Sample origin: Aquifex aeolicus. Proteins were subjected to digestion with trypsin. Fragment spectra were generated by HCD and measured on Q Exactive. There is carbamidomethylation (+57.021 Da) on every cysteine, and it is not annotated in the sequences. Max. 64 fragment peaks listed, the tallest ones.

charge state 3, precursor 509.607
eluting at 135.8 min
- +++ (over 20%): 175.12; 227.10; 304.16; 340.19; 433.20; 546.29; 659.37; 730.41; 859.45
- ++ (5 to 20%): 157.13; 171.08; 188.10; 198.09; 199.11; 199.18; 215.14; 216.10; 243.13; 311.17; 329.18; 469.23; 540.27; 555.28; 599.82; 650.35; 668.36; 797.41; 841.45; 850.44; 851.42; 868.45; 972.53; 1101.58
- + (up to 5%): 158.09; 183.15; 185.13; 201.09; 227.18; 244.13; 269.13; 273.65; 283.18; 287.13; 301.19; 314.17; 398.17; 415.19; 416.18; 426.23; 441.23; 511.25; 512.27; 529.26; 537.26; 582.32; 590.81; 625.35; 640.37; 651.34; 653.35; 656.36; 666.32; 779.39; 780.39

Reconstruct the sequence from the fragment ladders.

The 3+ precursor ion, m/z 509.607, has neutral mass 1525.799 Da.

From the C-terminus, the y series, with water plus one proton (19.018) as its origin:
y1 175.12: +156.10 = R
y2 304.16: +129.04 = E
y3 433.20: +129.04 = E
y4 546.29: +113.09 = L/I
y5 659.37: +113.08 = L/I
y6 730.41: +71.04 = A
y7 859.45: +129.04 = E
y8 972.53: +113.08 = L/I
y9 1101.58: +129.05 = E
Whole peptide (MH+) minus the last y ion: 425.23 = a stretch of undetermined residues

Start at 1.007 (a proton) and follow the b series from the N-terminus:
b2 216.10: +215.09 = perhaps N + T, or Q + S (order unknown)
b3 329.18: +113.08 = L/I
b4 426.23: +97.05 = P
b5 555.28: +129.05 = E
b6 668.36: +113.08 = L/I
b7 797.41: +129.05 = E
b8 868.45: +71.04 = A

Partial sequence: (215.09 Da)LPELEALLEER. L = Leu or Ile.

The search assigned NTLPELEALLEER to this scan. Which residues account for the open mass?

NT weighs 215.091, for the gap of 215.09.
Total: 1525.799 Da calculated, 1525.799 Da from the precursor.

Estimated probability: 99%
Peak annotations:
175.12 → y1
304.16 → y2
433.20 → y3
546.29 → y4
273.65 → y4++
659.37 → y5
730.41 → y6
859.45 → y7
972.53 → y8
1101.58 → y9
599.82 → y10++
656.36 → y11++
216.10 → b2
329.18 → b3
426.23 → b4
555.28 → b5
668.36 → b6
797.41 → b7
868.45 → b8
158.09 → y1-NH3
287.13 → y2-NH3
415.19 → y3-H2O
416.18 → y3-NH3
529.26 → y4-NH3
841.45 → y7-H2O
590.81 → y10-H2O++
198.09 → b2-H2O
311.17 → b3-H2O
537.26 → b5-H2O
650.35 → b6-H2O
779.39 → b7-H2O
780.39 → b7-NH3
850.44 → b8-H2O
851.42 → b8-NH3
188.10 → a2
301.19 → a3
157.13 → internal-AL-CO
185.13 → internal-AL
199.11 → internal-PE-CO
199.18 → internal-LL-CO
201.09 → internal-EA
215.14 → internal-TL
227.10 → internal-PE
227.18 → internal-LL
243.13 → internal-EL
314.17 → internal-LEA
340.19 → internal-LPE
441.23 → internal-TLPE
469.23 → internal-PELE
540.27 → internal-PELEA
653.35 → internal-PELEAL